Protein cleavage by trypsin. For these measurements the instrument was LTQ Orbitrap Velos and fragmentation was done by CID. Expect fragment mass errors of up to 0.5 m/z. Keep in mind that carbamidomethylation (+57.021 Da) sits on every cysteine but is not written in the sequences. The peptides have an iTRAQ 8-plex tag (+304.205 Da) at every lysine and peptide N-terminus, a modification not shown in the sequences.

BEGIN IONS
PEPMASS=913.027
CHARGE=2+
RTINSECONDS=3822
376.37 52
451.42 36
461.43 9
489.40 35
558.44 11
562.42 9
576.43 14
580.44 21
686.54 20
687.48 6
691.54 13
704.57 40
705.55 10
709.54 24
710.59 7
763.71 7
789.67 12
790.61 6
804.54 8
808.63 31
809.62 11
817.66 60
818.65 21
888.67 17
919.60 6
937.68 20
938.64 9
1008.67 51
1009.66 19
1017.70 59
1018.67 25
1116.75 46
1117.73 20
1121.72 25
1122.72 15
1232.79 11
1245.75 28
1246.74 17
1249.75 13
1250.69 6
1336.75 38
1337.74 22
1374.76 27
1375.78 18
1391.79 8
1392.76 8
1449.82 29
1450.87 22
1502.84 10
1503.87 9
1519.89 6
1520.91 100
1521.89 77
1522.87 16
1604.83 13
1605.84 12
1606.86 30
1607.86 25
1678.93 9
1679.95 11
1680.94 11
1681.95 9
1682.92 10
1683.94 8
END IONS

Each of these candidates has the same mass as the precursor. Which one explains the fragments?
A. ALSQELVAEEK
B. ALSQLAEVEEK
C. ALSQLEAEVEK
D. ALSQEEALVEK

B

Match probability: 99%
Explained peaks:
- 451.42: y1
- 580.44: y2
- 709.54: y3
- 808.63: y4
- 937.68: y5
- 1008.67: y6
- 1121.72: y7
- 1249.75: y8
- 1336.75: y9
- 1449.82: y10
- 376.37: b1
- 489.40: b2
- 576.43: b3
- 704.57: b4
- 817.66: b5
- 888.67: b6
- 1017.70: b7
- 1116.75: b8
- 1245.75: b9
- 1374.76: b10
- 562.42: y2-H2O
- 691.54: y3-H2O
- 919.60: y5-H2O
- 1232.79: y8-NH3
- 558.44: b3-H2O
- 686.54: b4-H2O
- 461.43: a2
- 705.55: b4 M+1
- 710.59: y3 M+1
- 809.62: y4 M+1
- 818.65: b5 M+1
- 938.64: y5 M+1
- 1009.66: y6 M+1
- 1018.67: b7 M+1
- 1117.73: b8 M+1
- 1122.72: y7 M+1
- 1246.74: b9 M+1
- 1250.69: y8 M+1
- 1337.74: y9 M+1
- 1375.78: b10 M+1
- 1450.87: y10 M+1